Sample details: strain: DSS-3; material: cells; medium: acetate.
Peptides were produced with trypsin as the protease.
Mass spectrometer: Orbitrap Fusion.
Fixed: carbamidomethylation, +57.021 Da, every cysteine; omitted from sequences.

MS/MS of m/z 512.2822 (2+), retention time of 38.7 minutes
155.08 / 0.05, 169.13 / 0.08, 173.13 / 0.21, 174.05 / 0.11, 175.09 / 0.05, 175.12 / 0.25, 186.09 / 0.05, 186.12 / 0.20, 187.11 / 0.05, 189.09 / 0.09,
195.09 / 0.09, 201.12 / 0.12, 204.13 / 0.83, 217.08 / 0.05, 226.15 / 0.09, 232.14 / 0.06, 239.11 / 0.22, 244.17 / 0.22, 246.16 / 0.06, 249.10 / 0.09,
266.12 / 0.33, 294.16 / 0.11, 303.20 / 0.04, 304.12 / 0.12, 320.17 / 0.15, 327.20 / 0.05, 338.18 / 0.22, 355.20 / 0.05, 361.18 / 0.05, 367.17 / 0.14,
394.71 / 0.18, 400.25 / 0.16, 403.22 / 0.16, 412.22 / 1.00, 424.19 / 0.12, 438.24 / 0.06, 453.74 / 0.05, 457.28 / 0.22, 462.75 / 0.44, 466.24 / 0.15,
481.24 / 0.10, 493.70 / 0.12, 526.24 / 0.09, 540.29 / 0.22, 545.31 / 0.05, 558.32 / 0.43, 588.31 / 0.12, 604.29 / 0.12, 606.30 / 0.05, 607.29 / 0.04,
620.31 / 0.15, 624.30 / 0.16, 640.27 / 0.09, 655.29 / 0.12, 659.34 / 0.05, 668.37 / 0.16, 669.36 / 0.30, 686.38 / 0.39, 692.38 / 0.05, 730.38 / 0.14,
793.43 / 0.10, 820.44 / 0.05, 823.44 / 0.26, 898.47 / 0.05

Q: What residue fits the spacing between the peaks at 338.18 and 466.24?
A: Observed 128.06, residue mass 128.06, matched to glutamine (Q).

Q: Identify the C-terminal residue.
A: Lysine, written K.

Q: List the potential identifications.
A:
1. VTHQTGPVGK | near certain, 99%

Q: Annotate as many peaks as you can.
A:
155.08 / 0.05 [int(GP)], 169.13 / 0.08 [none], 173.13 / 0.21 [a2], 174.05 / 0.11 [none], 175.09 / 0.05 [none], 175.12 / 0.25 [none], 186.09 / 0.05 [none], 186.12 / 0.20 [y2-H2O], 187.11 / 0.05 [y2-NH3], 189.09 / 0.09 [none],
195.09 / 0.09 [none], 201.12 / 0.12 [b2], 204.13 / 0.83 [y2], 217.08 / 0.05 [none], 226.15 / 0.09 [none], 232.14 / 0.06 [none], 239.11 / 0.22 [int(TH)], 244.17 / 0.22 [none], 246.16 / 0.06 [none], 249.10 / 0.09 [none],
266.12 / 0.33 [int(HQ)], 294.16 / 0.11 [none], 303.20 / 0.04 [y3], 304.12 / 0.12 [none], 320.17 / 0.15 [b3-H2O], 327.20 / 0.05 [none], 338.18 / 0.22 [b3], 355.20 / 0.05 [none], 361.18 / 0.05 [b7^2+], 367.17 / 0.14 [int(THQ)],
394.71 / 0.18 [none], 400.25 / 0.16 [y4], 403.22 / 0.16 [y8-H2O^2+], 412.22 / 1.00 [y8^2+], 424.19 / 0.12 [int(HQTG)], 438.24 / 0.06 [none], 453.74 / 0.05 [y9-H2O^2+], 457.28 / 0.22 [y5], 462.75 / 0.44 [y9^2+], 466.24 / 0.15 [b4],
481.24 / 0.10 [none], 493.70 / 0.12 [none], 526.24 / 0.09 [none], 540.29 / 0.22 [none], 545.31 / 0.05 [none], 558.32 / 0.43 [y6], 588.31 / 0.12 [none], 604.29 / 0.12 [none], 606.30 / 0.05 [b6-H2O], 607.29 / 0.04 [none],
620.31 / 0.15 [none], 624.30 / 0.16 [none], 640.27 / 0.09 [none], 655.29 / 0.12 [none], 659.34 / 0.05 [none], 668.37 / 0.16 [y7-H2O], 669.36 / 0.30 [y7-NH3], 686.38 / 0.39 [y7], 692.38 / 0.05 [none], 730.38 / 0.14 [none],
793.43 / 0.10 [none], 820.44 / 0.05 [b8], 823.44 / 0.26 [y8], 898.47 / 0.05 [none]

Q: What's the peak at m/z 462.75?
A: Peak m/z 462.75 -> y9^2+: the last 9 residues (THQTGPVGK), charge 2+.

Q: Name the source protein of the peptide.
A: Succinate--CoA ligase [ADP-forming] subunit beta (sucC, Q5LXC4, Ruegeria pomeroyi), residues 92 to 101.

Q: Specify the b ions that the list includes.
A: b2, b3, b4, b7 and b8.